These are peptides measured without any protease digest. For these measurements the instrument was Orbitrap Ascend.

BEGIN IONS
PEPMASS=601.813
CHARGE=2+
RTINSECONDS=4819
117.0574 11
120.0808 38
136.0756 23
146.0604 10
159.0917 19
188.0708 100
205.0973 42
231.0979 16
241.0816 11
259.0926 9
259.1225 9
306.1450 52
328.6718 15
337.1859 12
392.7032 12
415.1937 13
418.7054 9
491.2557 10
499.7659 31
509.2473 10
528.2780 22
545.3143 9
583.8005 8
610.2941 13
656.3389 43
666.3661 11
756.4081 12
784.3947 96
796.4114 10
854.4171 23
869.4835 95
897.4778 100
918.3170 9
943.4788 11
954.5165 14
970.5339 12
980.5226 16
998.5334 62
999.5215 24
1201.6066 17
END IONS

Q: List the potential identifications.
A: REELQQITW
P(correct): 99%
Could also be: none

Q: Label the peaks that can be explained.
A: W immonium = 159.0917; y1 = 205.0973; int EE-CO = 231.0979; int EE-H2O = 241.0816; int EE = 259.0926; y2 = 306.1450; b5 2+ = 328.6718; b6 2+ = 392.7032; b3 = 415.1937; b8-NH3 2+ = 491.2557; b8 2+ = 499.7659; b4 = 528.2780; b5 = 656.3389; b6 = 784.3947; a7 = 869.4835; b7 = 897.4778; a8 = 970.5339; b8-H2O = 980.5226; b8 = 998.5334

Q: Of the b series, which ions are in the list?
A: b3, b4, b5, b6, b7 and b8.

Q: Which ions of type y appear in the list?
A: y1 and y2.

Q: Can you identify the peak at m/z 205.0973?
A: That peak, m/z 205.0973, is y1: the last residue (W), charge 1+.